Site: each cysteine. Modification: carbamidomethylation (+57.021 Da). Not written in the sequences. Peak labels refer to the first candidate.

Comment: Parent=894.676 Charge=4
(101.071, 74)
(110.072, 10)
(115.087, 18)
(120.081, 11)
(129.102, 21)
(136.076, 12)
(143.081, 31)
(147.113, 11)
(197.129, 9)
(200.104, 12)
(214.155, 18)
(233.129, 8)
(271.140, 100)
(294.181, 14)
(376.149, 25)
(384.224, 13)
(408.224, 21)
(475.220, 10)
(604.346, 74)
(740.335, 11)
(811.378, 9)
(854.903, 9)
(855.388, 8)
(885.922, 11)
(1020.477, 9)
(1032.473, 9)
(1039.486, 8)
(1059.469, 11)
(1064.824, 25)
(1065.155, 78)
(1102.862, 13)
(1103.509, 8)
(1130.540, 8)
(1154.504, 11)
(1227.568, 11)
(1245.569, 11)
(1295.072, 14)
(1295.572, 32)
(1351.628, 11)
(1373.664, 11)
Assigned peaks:
| m/z | ion |
|---|---|
| 147.113 | y1+ |
| 294.181 | y2+ |
| 408.224 | y3+ |
| 604.346 | y5+ |
| 1130.540 | y9+ |
| 1245.569 | y10+ |
| 1373.664 | y11+ |
| 1032.473 | y25+++ |
| 1064.824 | y26+++ |
| 143.081 | b2+ |
| 271.140 | b3+ |
| 384.224 | b4+ |
| 129.102 | y1-H2O+ |
| 1227.568 | y10-H2O+ |
| 115.087 | a2+ |
| 197.129 | internal PV |
| 200.104 | internal AQ |
| 376.149 | internal PYD |
| 475.220 | internal PYDV |
| 740.335 | internal PYDVQH |
| 101.071 | imm. Q |
| 110.072 | imm. H |
| 120.081 | imm. F |
| 136.076 | imm. Y |
| 1065.155 | y26+++ iso1 |
Likeliest peptide: AAQLPYDVQHADIDYMDQKKDFTYDPVNFK
Match probability: 90%
Modified residues: none
Elemental formula: C162H235N39O51S
Calculated mass: 3574.6715 Da
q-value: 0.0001
Taxon: Mus musculus
Stretches of unproven order: Y6-K19, F22-D25, P26-V27

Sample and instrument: Material from Mus musculus was analysed. enzyme=trypsin.